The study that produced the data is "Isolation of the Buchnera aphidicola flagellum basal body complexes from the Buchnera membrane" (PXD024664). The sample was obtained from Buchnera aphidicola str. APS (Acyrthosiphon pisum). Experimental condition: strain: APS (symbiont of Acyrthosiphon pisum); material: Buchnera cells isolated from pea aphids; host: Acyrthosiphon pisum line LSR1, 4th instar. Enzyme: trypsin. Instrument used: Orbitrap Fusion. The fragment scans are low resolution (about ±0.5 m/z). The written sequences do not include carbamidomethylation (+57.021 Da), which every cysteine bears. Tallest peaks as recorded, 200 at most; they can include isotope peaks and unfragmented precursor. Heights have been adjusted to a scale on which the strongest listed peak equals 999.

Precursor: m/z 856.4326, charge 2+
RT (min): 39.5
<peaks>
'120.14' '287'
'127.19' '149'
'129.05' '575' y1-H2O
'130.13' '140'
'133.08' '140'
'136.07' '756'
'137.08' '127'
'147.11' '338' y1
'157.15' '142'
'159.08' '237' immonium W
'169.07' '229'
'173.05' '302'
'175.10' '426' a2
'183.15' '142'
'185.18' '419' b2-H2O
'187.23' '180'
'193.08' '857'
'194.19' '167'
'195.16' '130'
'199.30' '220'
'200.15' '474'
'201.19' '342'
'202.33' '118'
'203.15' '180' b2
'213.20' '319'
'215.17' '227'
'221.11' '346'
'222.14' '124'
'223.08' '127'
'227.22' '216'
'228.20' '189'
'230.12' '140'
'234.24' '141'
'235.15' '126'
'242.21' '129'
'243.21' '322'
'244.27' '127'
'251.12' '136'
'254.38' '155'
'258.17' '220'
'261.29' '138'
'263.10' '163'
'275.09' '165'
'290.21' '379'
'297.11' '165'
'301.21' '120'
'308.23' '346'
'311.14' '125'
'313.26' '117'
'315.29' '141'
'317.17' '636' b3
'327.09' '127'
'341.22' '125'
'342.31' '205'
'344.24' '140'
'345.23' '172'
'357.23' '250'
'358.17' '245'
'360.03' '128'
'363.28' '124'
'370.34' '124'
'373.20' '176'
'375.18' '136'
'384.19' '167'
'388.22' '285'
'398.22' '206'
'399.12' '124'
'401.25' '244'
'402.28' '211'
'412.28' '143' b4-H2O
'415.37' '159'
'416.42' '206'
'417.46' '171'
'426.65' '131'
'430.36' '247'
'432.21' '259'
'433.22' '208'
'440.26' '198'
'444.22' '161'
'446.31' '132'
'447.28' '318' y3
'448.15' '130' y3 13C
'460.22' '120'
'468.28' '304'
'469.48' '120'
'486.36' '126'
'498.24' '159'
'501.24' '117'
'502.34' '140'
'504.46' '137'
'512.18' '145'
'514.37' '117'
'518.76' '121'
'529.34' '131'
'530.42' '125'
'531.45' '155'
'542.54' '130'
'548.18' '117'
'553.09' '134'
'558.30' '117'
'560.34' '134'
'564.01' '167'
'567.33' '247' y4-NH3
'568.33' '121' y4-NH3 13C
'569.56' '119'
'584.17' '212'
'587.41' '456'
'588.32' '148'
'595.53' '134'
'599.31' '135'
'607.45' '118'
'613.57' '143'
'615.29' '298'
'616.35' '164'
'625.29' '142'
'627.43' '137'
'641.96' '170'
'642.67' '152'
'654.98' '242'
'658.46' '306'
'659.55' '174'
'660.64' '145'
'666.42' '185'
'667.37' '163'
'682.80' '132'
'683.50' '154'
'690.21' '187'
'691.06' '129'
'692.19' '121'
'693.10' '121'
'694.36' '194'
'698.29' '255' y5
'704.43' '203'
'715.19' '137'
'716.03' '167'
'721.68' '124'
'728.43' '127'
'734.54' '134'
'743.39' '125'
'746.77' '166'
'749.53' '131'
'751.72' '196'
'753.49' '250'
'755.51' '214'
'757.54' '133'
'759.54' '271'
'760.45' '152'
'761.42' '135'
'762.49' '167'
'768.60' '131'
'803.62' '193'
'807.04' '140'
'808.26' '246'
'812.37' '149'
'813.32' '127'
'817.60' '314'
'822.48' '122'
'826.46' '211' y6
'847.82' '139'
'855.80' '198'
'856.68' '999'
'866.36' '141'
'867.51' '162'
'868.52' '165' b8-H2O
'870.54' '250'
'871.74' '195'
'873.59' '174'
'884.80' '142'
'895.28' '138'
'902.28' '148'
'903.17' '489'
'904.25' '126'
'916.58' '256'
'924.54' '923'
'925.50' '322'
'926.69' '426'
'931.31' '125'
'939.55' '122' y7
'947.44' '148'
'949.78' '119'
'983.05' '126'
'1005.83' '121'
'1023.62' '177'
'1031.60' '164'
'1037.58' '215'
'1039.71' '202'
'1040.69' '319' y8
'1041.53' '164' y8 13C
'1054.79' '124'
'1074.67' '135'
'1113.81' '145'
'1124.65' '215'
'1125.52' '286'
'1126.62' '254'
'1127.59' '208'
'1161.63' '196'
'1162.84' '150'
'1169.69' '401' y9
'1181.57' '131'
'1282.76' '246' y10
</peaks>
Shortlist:
- AMNILETIQNHNWK | very high
Modified residues: none
Error: -0.3 ppm
Matched intensity: 14%
Bonds covered: 10 of 13
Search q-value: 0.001
Order not fixed by the main ion series: A1-M2, N10-H11, N12-W13